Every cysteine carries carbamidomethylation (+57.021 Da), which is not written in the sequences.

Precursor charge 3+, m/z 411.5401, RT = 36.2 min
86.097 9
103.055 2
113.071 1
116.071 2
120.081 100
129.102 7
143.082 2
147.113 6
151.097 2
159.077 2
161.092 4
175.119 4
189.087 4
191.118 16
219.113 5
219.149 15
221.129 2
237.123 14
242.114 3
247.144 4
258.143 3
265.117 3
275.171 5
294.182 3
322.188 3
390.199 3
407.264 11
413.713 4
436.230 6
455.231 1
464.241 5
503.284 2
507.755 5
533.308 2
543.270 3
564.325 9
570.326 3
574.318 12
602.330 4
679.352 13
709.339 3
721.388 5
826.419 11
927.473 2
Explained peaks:
y(1) 175.119
y(2) 322.188
y(3) 436.230
y(4) 564.325
y(5) 679.352
y(6) 826.419
y(6)++ 413.713
y(7) 927.473
y(7)++ 464.241
y(8)++ 507.755
y(9)++ 543.270
b(2) 219.113
y(7)-H2O++ 455.231
a(2) 191.118
int(AS) 159.077
int(ST-CO) 161.092
int(ST) 189.087
immonium F 120.081
Sequences that fit:
1. FASTFDKNFR, 99%
PTMs: none; Formula: C57H81N15O16; Mass error: -0.1 ppm; Bonds covered: 9 of 9; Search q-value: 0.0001
Further peaks fit a co-eluting peptide: VFALDQK [z=2] - y(1) 147.113, b(2) 247.144, y(2) 275.171, y(3) 390.199, y(4) 503.284, y(5) 574.318, y(6) 721.388

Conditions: Organism: Homo sapiens. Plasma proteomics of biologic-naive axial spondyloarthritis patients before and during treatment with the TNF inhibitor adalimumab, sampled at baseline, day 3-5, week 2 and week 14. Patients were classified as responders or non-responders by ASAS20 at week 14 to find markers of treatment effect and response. Conditions of this sample: material: depleted plasma; treatment: adalimumab; clinical group: axial spondyloarthritis, responder. The peptides come from proteins digested with trypsin. The mass spectrometer used for acquisition was Q Exactive HF.